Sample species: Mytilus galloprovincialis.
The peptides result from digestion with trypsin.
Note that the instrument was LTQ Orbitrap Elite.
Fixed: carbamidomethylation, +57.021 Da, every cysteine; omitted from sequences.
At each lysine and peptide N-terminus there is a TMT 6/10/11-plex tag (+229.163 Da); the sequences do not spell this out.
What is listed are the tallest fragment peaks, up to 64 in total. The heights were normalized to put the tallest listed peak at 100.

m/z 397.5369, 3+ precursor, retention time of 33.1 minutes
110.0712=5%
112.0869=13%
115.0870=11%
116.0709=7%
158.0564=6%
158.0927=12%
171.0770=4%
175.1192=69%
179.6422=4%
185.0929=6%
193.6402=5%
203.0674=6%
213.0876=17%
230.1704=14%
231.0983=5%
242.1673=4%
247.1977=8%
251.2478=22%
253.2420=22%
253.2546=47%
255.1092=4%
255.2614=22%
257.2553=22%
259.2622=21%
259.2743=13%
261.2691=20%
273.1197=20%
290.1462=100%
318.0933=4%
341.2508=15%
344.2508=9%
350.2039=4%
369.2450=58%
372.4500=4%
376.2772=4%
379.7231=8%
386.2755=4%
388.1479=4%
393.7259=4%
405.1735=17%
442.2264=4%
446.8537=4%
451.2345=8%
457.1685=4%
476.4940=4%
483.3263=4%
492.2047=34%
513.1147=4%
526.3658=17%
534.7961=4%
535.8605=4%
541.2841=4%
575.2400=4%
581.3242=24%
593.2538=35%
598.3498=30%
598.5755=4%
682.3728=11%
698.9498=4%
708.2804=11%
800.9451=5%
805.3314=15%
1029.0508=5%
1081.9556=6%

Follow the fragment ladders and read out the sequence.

In neutral form, the 3+ precursor at m/z 397.5369 has a mass of 1189.589 Da.

For the y series, read from the C-terminus and start from water plus a proton (19.018):
y1 175.1192: +156.1014 = R
y2 290.1462: +115.0270 = D
y3 405.1735: +115.0273 = D
y4 492.2047: +87.0312 = S
y5 593.2538: +101.0491 = T
y6 708.2804: +115.0266 = D
y7 805.3314: +97.0510 = P
Gap between the last y ion and the whole peptide (MH+): 385.26 = R with the terminal +229.16

b ions, from the N-terminus, starting at a proton (1.007):
b1 386.2755: +385.2682 = R with the terminal +229.16
b2 483.3263: +97.0508 = P
b3 598.3498: +115.0235 = D

The sequence assigned to this spectrum is RPDTSDDR, and its computed mass is 1189.589 Da.

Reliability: 99%
Fragment ions: 112.09 [imm(R-NH3)] | 158.09 [y1-NH3+] | 175.12 [y1+] | 185.09 [internal PD-CO] | 193.64 [b1++] | 203.07 [internal SD] | 213.09 [internal PD] | 230.17 [intact tag] | 242.17 [b2++] | 273.12 [y2-NH3+] | 290.15 [y2+] | 318.09 [internal SDD] | 350.20 [b4++] | 386.28 [b1+] | 388.15 [y3-NH3+] | 393.73 [b5++] | 405.17 [y3+] | 442.23 [b6-H2O++] | 451.23 [b6++] | 483.33 [b2+] | 492.20 [y4+] | 575.24 [y5-H2O+] | 581.32 [b3-NH3+] | 593.25 [y5+] | 598.35 [b3+] | 682.37 [b4-NH3+] | 708.28 [y6+] | 805.33 [y7+]